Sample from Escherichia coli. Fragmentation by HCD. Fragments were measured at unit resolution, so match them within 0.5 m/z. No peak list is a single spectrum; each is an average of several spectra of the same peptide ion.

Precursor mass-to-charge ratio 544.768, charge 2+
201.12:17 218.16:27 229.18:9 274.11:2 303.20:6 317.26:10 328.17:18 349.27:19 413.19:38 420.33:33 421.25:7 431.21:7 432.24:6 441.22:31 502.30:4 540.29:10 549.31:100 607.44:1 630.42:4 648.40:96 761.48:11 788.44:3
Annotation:
- y2 +AK, 218.16
- y3 +M, 349.27
- y4 +A, 420.33
- y5 +E, 549.31
- y6 +V, 648.40
- y7 +L, 761.48
- b3 +Q[-17.0265]TD, 328.17
- b4 +L, 441.22
- b5 +V, 540.29
- y2-NH3, 201.12
- y6-H2O, 630.42
- a4, 413.19
- y4+i, 421.25
First choice: Q[-17.0265]TDLVEAMAK
Est. probability: 0.99
Lower-ranked matches: none
Elemental formula: C46H77N11O17S | Monoisotopic mass: 1087.5220 Da | Backbone bonds with an ion: 6 of 9